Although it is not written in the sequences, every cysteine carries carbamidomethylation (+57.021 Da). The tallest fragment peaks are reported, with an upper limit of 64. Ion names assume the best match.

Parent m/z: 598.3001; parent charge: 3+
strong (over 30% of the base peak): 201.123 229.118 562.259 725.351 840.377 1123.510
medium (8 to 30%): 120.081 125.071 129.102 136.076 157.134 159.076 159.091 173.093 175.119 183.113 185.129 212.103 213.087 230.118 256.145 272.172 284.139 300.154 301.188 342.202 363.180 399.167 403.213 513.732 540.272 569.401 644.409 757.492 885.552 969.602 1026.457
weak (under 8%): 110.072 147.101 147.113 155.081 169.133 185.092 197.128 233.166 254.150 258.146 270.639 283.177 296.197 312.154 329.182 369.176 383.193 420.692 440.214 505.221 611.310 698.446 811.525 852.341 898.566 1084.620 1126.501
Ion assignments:
175.119	y1
272.172	y2
403.213	y3
540.272	y4
270.639	y4++
611.310	y5
725.351	y7
363.180	y7++
840.377	y8
420.692	y8++
1026.457	y9
513.732	y9++
1123.510	y10
562.259	y10++
229.118	b2
342.202	b3
505.221	y9-NH3++
201.123	a2
155.081	internal AT-H2O
157.134	internal LA-CO
159.076	internal TG
169.133	internal VP-CO
173.093	internal AT
185.129	internal LA
197.128	internal VP
254.150	internal GVP
256.145	internal PW-CO
258.146	internal TGV
284.139	internal PW
300.154	internal DLA
329.182	internal ATGV
399.167	internal PWD
110.072	imm H
159.091	imm W
Best hit: LDLATGVPWDGGAHMPR
Assignment confidence: confident
Modifications: none | Elemental formula: C79H121N23O23S | Calculated monoisotopic mass: 1791.8726 Da | Precursor mass error: +3.2 ppm | Intensity explained: 71% | Backbone bonds with an ion: 11 of 16 | From protein: Uncharacterized protein (CHLRE_17g718750v5, A0A2K3CQ70) | Organism: Chlamydomonas reinhardtii | Neutral mass: 1791.878 Da

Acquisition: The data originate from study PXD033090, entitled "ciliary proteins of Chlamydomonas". The origin of the sample is Chlamydomonas reinhardtii. enzyme=trypsin. MS/MS on Q Exactive HF, fragmentation by HCD.